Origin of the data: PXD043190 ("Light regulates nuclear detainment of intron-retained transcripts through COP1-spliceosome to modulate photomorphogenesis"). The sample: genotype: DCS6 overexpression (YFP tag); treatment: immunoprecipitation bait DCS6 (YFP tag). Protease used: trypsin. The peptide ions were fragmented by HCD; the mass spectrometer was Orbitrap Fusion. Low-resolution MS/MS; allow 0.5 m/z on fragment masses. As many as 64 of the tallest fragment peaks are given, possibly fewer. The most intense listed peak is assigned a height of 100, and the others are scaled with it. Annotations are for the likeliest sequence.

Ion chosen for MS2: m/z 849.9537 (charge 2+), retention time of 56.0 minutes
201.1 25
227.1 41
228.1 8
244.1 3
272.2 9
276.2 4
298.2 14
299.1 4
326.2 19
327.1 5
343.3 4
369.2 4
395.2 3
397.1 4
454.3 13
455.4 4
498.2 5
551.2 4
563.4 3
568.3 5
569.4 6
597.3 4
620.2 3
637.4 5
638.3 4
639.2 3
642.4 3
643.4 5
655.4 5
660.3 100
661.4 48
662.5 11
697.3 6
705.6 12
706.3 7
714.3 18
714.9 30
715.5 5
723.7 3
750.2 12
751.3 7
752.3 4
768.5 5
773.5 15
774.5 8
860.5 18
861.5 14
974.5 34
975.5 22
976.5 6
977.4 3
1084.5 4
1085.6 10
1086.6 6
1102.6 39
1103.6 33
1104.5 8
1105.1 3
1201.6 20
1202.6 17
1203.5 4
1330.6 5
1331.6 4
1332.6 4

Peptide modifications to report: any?
No, none to report.

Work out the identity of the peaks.
- y6, 660.3
- y6 isotope, 661.4
- y10, 1102.6
- y9, 974.5
- y10 isotope, 1103.6
- b2, 201.1
- y9 isotope, 975.5
- y11, 1201.6
- y13++, 714.3
- y8, 860.5
- y11 isotope, 1202.6
- y7, 773.5
- y14++, 750.2
- y13-H2O++, 705.6
- y10-NH3, 1085.6
- b3, 272.2
- y7 isotope, 774.5
- y10-NH3 isotope, 1086.6
- a6, 569.4
- a7, 697.3
- b5, 498.2
- y6-NH3, 643.4
- y12, 1330.6
- b4, 369.2
- y10-H2O, 1084.5
- y12 isotope, 1331.6
- b6, 597.3
- y2, 276.2
- y5, 563.4
- y6-H2O, 642.4
- a3, 244.1

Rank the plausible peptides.
SLAPEVQNSIPSSLTR (confidence 99%)

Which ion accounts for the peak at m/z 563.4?
m/z 563.4, ion y5, the last 5 residues (SSLTR), charge 1+.